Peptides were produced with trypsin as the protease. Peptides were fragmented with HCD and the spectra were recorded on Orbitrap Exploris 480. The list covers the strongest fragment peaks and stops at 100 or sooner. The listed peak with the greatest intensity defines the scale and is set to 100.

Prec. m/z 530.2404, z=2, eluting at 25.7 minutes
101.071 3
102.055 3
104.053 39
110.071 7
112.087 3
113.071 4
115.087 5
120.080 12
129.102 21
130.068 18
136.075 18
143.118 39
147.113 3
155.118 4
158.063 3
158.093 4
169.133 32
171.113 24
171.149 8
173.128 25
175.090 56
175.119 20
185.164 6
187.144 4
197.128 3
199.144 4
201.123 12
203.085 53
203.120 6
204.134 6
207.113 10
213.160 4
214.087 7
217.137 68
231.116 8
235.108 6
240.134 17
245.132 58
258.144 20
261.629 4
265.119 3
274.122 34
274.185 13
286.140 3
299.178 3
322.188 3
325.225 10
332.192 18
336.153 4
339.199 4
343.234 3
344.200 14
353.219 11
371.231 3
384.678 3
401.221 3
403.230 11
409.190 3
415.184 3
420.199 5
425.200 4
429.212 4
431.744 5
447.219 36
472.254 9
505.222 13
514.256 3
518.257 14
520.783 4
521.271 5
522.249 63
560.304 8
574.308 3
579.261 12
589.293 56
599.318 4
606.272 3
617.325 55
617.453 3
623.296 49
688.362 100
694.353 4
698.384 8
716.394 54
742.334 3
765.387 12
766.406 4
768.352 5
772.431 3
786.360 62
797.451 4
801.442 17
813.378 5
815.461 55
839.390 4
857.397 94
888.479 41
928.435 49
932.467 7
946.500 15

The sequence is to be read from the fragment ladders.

Precursor at m/z 530.2404 and 2+, hence neutral mass 1058.466 Da.

y ions in order from the C-terminus, measured from water plus a proton (19.018):
y1 175.119: +156.101 = R
y2 322.188: +147.069 = F
y3 425.200: +103.012 = C
y4 522.249: +97.049 = P
y5 623.296: +101.047 = T
y6 786.360: +163.064 = Y
y7 857.397: +71.037 = A
y8 928.435: +71.038 = A
From the last y ion to the intact peptide (MH+): 131.04 = M

b series, reading in from the N-terminus, initial value a proton (1.007):
b2 203.085: +202.078 = a gap that could be A + M, or C + V, or D + S, or T + T
b3 274.122: +71.037 = A

The match is the peptide MAAYTPCFR. Its calculated mass is 1058.468 Da.

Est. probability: 99%
Explained peaks: 104.053 (imm M), 112.087 (imm R-NH3), 120.080 (imm F), 136.075 (imm Y), 158.093 (y1-NH3), 175.090 (a2), 175.119 (y1), 203.085 (b2), 261.629 (y4++), 274.122 (b3), 322.188 (y2), 336.153 (int(AYT)), 384.678 (y6-H2O++), 420.199 (y7-H2O++), 425.200 (y3), 505.222 (y4-NH3), 522.249 (y4), 606.272 (y5-NH3), 623.296 (y5), 768.352 (y6-H2O), 786.360 (y6), 839.390 (y7-H2O), 857.397 (y7), 928.435 (y8)
Likely also present: GLSIVADEVR [z=2] - 171.113 (b2), 258.144 (b3), 274.185 (y2), 371.231 (b4), 403.230 (y3), 518.257 (y4), 589.293 (y5), 688.362 (y6), 801.442 (y7), 888.479 (y8)